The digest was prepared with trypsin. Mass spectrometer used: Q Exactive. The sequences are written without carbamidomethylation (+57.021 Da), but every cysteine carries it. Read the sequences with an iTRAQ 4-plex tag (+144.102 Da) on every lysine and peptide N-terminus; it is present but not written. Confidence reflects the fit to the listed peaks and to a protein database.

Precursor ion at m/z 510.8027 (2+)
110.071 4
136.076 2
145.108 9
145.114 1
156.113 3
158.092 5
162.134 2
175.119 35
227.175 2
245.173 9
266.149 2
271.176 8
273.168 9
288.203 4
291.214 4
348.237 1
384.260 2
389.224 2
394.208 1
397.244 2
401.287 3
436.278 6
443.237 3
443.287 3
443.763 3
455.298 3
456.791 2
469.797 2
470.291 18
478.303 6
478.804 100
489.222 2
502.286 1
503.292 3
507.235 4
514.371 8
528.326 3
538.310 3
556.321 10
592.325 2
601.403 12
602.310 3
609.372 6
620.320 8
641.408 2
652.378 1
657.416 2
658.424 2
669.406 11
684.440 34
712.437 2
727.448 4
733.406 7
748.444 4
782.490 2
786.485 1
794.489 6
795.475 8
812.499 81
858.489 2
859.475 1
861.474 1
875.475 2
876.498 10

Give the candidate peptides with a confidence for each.
QM(ox)SLLLR
Assignment confidence: 99%
Other contenders: none

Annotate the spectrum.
{"145.108": "whole tag", "158.092": "y1-NH3", "175.119": "y1", "245.173": "a1", "271.176": "y2-NH3", "273.168": "b1", "288.203": "y2", "384.260": "y3-NH3", "401.287": "y3", "443.237": "b3-CH4SO", "478.804": "parent-CH4SO²⁺", "489.222": "b3-H2O", "502.286": "parent-NH3²⁺", "507.235": "b3", "514.371": "y4", "556.321": "b4-CH4SO", "592.325": "a4", "601.403": "y5", "602.310": "b4-H2O", "620.320": "b4", "669.406": "b5-CH4SO", "684.440": "y6-CH4SO", "733.406": "b5", "748.444": "y6", "782.490": "b6-CH4SO"}

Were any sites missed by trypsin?
Missed sites: 0.

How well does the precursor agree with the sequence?
The calculated m/z comes out at 510.8032, for an error of -1.1 ppm.

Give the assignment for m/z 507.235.
The ion b3 gives the peak at m/z 507.235; it corresponds to the first 3 residues (QMS), charge 1+.

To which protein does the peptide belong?
ATP synthase F(1) complex subunit alpha, mitochondrial (Atp5f1a, Q03265), residues 323 to 329; it is shared, with other genes numbering 1.